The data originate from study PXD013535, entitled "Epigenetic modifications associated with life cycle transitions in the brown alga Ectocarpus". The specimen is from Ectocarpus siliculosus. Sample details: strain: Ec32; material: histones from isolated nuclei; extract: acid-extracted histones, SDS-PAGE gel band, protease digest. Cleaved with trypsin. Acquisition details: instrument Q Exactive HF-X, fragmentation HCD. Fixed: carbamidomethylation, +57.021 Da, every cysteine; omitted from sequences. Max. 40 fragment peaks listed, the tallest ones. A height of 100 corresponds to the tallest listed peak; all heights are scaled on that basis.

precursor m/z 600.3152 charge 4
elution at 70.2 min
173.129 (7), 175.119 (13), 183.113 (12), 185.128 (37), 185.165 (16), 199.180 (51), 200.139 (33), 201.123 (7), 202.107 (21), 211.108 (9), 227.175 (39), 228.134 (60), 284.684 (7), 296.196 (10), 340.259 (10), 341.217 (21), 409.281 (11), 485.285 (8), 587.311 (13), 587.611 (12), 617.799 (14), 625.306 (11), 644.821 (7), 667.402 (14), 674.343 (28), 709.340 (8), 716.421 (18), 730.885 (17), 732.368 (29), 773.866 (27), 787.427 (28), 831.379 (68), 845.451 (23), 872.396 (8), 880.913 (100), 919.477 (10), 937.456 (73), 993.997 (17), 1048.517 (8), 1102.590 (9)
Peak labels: y1 +R 175.119 | y5 716.421 | y9^2+ 587.311 | y10^2+ +D 644.821 | y11^2+ +E 709.340 | y12^2+ +E 773.866 | y13^2+ +D 831.379 | y14^2+ +V 880.913 | y14^3+ 587.611 | y15^2+ +I 937.456 | y15^3+ 625.306 | y16^2+ +I 993.997 | b2 +AI 185.128 | y14-17^2+ 872.396 | int. IL-28 199.180 | int. LN-28 200.139 | int. IL 227.175 | int. LN 228.134 | int. ILN 341.217
First choice: AILNIIVDEEDREGDKINWR
Probability correct: 99%
Mods: none | Chemical formula: C104H168N30O35 | Share of listed intensity explained: 67% | Backbone bonds with an ion: 11 of 19 | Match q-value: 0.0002 | Protein match: Serine/threonine-protein phosphatase (PP, D8LS29) | Measured neutral mass: 2397.232 Da | Residues whose order the peaks leave open: A1-I2, L3-N4, R12-D15, K16-W19